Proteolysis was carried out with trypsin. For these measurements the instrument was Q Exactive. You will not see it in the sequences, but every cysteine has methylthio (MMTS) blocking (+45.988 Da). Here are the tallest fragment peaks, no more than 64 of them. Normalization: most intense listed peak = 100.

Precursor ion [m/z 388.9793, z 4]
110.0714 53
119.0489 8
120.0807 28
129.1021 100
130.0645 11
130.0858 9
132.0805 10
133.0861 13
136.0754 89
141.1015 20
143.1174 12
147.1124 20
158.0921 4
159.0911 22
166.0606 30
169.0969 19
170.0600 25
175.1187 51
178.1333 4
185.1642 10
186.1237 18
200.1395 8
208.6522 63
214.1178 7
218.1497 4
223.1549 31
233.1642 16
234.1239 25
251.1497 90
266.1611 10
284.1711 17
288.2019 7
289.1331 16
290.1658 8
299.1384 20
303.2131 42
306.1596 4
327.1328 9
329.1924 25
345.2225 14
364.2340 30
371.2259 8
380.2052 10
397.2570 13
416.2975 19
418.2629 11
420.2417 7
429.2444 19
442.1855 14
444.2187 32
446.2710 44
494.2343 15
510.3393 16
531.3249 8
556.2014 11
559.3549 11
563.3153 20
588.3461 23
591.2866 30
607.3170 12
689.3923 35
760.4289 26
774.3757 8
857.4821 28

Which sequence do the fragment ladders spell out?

For the precursor at m/z 388.9793 in charge state 4+, the neutral mass is 1551.888 Da.

The y series is read from the C-terminus and starts from water plus a proton (19.018):
y1 175.1187: +156.1009 = R
y2 303.2131: +128.0944 = K
y3 416.2975: +113.0844 = L/I
y4 531.3249: +115.0274 = D
y5 588.3461: +57.0212 = G
y6 689.3923: +101.0462 = T
y7 760.4289: +71.0366 = A
y8 857.4821: +97.0532 = P
From: last y ion; to: whole peptide (MH+); difference: 695.41 = a gap that this step does not resolve

b ladder, read from the N-terminal end, beginning with a proton (1.007):
b2 251.1497: +250.1424 = a gap, perhaps H + L/I
b3 364.2340: +113.0843 = L/I

Joining the ladders at b 364.2340 and y 857.4821: 332.19 = a gap that this step does not resolve

Sequence with mass gaps: <250.1424>L<332.19>PATGDLKR. I and L are not distinguished.

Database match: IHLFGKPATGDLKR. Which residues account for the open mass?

IH accounts for the 250.1424 gap (calc. 250.143).
FGK accounts for the 332.19 gap (calc. 332.185).
Calculated mass 1551.889 Da; observed 1551.888 Da.

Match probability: 99%
Matched peaks: H immonium = 110.0714, F immonium = 120.0807, PA-CO internal = 141.1015, y1-NH3 = 158.0921, PA internal = 169.0969, y1 = 175.1187, GK internal = 186.1237, y3-NH3²⁺ = 200.1395, y3²⁺ = 208.6522, a2 = 223.1549, b2 = 251.1497, y2 = 303.2131, b3 = 364.2340, y3 = 416.2975, y8-H2O²⁺ = 420.2417, y8²⁺ = 429.2444, y4 = 531.3249, y5 = 588.3461, y6 = 689.3923, y7 = 760.4289, y8 = 857.4821